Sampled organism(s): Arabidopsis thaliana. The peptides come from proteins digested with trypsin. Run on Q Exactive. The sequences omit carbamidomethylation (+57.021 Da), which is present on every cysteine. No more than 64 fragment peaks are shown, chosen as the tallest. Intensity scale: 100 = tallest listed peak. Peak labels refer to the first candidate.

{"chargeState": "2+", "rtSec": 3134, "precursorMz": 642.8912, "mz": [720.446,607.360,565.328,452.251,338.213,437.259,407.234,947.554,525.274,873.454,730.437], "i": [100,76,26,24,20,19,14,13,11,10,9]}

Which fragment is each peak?
- 437.259: y3
- 607.360: y5
- 720.446: y6
- 947.554: y8
- 338.213: b3
- 452.251: b4
- 565.328: b5

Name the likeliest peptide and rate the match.
#1 (pyro)-QLLNILGIVYR	very high

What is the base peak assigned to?
Peak at m/z 720.446, assigned y6: the last 6 residues (LGIVYR), charge 1+.

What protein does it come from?
Alpha-glucan phosphorylase 1 (PHS1, Q9LIB2), residues 700 to 710; the same sequence is also encoded elsewhere (other genes: 4).

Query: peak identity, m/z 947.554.
m/z 947.554 corresponds to y8, i.e. the last 8 residues (NILGIVYR), charge 1+.

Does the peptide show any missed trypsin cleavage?
The peptide contains none.